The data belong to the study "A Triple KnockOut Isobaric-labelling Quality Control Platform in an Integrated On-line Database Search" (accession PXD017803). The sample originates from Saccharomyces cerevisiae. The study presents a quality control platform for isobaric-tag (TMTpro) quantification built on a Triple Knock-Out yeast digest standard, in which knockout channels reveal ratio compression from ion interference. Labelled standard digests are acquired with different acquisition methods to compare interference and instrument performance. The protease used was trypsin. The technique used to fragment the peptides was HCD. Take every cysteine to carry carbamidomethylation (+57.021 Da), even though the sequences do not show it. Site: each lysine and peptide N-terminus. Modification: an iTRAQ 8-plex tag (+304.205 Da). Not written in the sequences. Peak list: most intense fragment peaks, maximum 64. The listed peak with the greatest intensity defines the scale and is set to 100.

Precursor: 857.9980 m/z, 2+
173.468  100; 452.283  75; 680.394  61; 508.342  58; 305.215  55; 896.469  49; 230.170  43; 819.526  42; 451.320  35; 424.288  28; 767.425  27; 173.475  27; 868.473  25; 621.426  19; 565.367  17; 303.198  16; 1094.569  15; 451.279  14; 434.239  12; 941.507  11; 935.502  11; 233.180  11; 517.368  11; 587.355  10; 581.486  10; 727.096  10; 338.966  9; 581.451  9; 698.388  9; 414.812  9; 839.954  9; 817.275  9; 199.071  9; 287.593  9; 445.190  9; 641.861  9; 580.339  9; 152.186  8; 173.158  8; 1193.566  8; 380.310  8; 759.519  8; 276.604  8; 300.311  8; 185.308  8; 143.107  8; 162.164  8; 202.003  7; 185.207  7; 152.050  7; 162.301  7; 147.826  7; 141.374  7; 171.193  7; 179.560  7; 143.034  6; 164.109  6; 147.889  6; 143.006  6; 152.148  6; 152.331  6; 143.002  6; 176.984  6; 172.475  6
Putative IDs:
1. FLDSEPTIGK (confidence 99%)
Modified residues: only the fixed ones
Theoretical neutral mass: 1713.9763 Da
Error: +3.0 ppm
Intensity explained: 48%
Cleavages seen: 8 of 9
Protein match: 5'-3' exoribonuclease 1 (XRN1, P22147)
Organism: Saccharomyces cerevisiae
Neutral mass: 1713.981 Da
Annotation:
305.215	intact tag
424.288	a1
445.190	int. LDSE
451.320	y1
452.283	b1
508.342	y2
565.367	b2
621.426	y3
680.394	b3
767.425	b4
819.526	y5
868.473	a5
896.469	b5
1094.569	b7